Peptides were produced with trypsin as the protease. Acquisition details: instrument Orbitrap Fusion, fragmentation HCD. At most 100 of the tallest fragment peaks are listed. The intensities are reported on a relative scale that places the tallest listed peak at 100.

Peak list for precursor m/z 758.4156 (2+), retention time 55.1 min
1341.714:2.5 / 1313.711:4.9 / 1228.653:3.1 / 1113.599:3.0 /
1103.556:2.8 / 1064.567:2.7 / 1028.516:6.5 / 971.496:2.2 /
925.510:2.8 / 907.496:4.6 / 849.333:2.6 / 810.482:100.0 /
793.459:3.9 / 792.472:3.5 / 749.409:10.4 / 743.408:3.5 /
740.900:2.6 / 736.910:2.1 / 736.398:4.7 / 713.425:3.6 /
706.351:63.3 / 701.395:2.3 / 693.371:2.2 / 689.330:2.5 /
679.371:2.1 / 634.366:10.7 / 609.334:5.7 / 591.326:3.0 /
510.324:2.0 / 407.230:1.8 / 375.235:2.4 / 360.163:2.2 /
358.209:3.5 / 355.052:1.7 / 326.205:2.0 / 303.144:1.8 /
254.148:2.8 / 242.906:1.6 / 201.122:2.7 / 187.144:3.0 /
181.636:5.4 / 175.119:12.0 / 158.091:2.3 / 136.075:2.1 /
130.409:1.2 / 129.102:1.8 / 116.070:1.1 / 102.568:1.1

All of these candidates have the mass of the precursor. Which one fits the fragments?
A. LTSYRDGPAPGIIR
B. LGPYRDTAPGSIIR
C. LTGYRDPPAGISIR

Answer: C (LTGYRDPPAGISIR).

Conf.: confident
Annotated peaks: 136.075 (Imm-Y), 158.091 (y1-NH3), 175.119 (y1), 187.144 (a2), 201.122 (int IS), 254.148 (b3-H2O), 358.209 (y3-NH3), 375.235 (y3), 591.326 (b5), 689.330 (b6-NH3), 706.351 (b6), 713.425 (y7), 749.409 (precursor-H2O^2+), 792.472 (y8-H2O), 793.459 (y8-NH3), 810.482 (y8), 907.496 (y9-H2O), 925.510 (y9), 971.496 (b9), 1028.516 (b10), 1341.714 (b13)